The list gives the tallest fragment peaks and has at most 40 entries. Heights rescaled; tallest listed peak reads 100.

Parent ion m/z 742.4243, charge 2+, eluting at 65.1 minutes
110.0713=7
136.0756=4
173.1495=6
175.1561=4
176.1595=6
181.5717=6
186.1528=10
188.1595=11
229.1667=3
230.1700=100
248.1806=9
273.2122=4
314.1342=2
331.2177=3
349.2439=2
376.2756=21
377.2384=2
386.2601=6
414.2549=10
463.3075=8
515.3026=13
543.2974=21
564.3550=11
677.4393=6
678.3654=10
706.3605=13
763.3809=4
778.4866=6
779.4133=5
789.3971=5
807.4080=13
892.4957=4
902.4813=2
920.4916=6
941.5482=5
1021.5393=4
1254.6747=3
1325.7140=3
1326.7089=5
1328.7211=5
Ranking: {"(+229.16)-PSEYTLTSK(+229.16)": "99%"}
Formula: C61[13C]8H112N12[15N]2O21 | Theoretical neutral mass: 1482.8336 Da | Backbone bonds with an ion: 7 of 8 | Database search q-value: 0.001 | From protein: Choline transporter-like protein 1 (Slc44a1, Q6X893) | Organism: Mus musculus | Precursor neutral mass: 1482.834 Da
Annotation: 376.2756 y1 | 463.3075 y2 | 564.3550 y3 | 677.4393 y4 | 778.4866 y5 | 941.5482 y6 | 414.2549 b2 | 543.2974 b3 | 706.3605 b4 | 807.4080 b5 | 920.4916 b6 | 1021.5393 b7 | 789.3971 b5-H2O | 902.4813 b6-H2O | 386.2601 a2 | 515.3026 a3 | 678.3654 a4 | 779.4133 a5 | 892.4957 a6 | 136.0756 imm(Y) | 230.1700 intact tag

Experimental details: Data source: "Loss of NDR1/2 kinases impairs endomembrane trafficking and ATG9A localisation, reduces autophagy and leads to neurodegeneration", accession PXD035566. The origin of the sample is Mus musculus. Conditions of this sample: strain: C57BL/6J background; material: hippocampus; time: postnatal day 20; extract: total proteome (phospho-enrichment flow-through), high-pH reversed-phase fraction; tmt mix: 5 control and 5 Ndr1/2 double knockout hippocampi; fraction: high-pH fraction 4. enzyme=trypsin. The instrument in this experiment was Orbitrap Eclipse; ions were fragmented by HCD.